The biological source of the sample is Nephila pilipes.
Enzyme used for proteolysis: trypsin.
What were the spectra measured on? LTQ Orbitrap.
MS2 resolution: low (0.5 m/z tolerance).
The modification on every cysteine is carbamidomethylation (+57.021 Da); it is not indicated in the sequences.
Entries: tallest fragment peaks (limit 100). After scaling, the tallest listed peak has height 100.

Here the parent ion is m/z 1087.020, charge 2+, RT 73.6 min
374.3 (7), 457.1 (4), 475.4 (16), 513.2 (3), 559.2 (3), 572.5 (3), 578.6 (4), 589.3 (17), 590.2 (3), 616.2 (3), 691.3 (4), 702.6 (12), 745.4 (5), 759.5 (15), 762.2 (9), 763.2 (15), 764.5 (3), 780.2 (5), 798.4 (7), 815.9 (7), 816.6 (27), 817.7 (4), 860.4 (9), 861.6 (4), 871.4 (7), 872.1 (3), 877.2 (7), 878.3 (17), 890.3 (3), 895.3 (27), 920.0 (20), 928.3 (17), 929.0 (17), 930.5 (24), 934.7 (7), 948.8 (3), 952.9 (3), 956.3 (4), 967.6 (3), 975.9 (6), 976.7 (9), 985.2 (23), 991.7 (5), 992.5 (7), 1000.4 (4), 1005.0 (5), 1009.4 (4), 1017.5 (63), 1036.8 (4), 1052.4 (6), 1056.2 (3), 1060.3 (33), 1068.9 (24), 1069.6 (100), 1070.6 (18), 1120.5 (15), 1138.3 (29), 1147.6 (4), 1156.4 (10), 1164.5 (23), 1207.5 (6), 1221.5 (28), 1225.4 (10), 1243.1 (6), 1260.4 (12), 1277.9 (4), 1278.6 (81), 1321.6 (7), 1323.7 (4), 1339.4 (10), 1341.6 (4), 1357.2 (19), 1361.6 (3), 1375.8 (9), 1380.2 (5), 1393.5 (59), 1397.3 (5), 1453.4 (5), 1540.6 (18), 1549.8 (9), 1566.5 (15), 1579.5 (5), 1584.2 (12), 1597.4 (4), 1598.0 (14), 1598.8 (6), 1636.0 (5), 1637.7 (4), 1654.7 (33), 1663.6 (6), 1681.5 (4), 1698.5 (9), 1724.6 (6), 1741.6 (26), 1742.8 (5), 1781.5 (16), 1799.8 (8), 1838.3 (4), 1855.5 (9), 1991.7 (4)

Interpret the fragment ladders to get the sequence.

At charge 2+, a precursor m/z of 1087.020 gives a neutral mass of 2172.025 Da.

Start at 19.018 (water plus a proton) and follow the y series from the C-terminus:
y? 374.3: +355.3 = unidentified residues
y? 475.4: +101.1 = T
y? 589.3: +113.9 = N
y? 702.6: +113.3 = L/I
y? 759.5: +56.9 = G
y? 816.6: +57.1 = G
y? 930.5: +113.9 = N
y? 1017.5: +87.0 = S
y? 1164.5: +147.0 = F
y? 1221.5: +57.0 = G
y? 1278.6: +57.1 = G
y? 1393.5: +114.9 = D
y? 1540.6: +147.1 = F
y? 1654.7: +114.1 = maybe N, or G + G
y? 1741.6: +86.9 = S
y? 1855.5: +113.9 = N
Difference between MH+ and the last y ion: 317.5 = a gap that may be M + W (this step gives no order)

Starting from a proton (1.007), the b series reads from the N-terminus:
b? 780.2: +779.2 = unidentified residues
b? 895.3: +115.1 = D
b? 1009.4: +114.1 = maybe N, or G + G
b? 1156.4: +147.0 = F
b? 1698.5: +542.1 = unidentified residues
b? 1799.8: +101.3 = T
Between the last b ion and the whole peptide (MH+ - H2O): 355.2 = unidentified residues

Combined: {317.5}NS{114.1}FDGGFSNGGLNT{355.3}. These steps give only the mass of each gap. Any L could be I.

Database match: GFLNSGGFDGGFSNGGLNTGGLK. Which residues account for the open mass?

GFL weighs 317.174, for the gap of 317.5.
GG weighs 114.043, for the gap of 114.1.
GGLK weighs 355.222, for the gap of 355.3.
The whole peptide comes to 2172.024 Da, against 2172.025 measured.

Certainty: 0.99
Fragment matches: y14 1278.6; y11 1017.5; y15 1393.5; y18 1654.7; b12-H2O 1138.3; y13 1221.5; b9 895.3; y9 816.6; y19 1741.6; y10 930.5; y21^2+ 985.2; y12 1164.5; y16 1540.6; y20^2+ 928.3; b9-NH3 878.3; y6 589.3; y5 475.4; b17-H2O 1566.5; y8 759.5; b8-NH3 763.2; y14-H2O 1260.4; y7 702.6; b12 1156.4; b14-H2O 1339.4; b13-H2O 1225.4; b18 1698.5; b8-H2O 762.2; y20 1855.5; b19 1799.8; b9-H2O 877.2; y19^2+ 871.4; y4 374.3; y9-H2O 798.4; b11-NH3 992.5; y19-NH3 1724.6; y19 isotope 1742.8; b16-H2O 1453.4; b8 780.2; y12-NH3 1147.6; y9 isotope 817.7; y18-NH3 1637.7; b18-NH3 1681.5; y11-NH3 1000.4; b11 1009.4; b6-NH3 559.2; y6 isotope 590.2; b7-NH3 616.2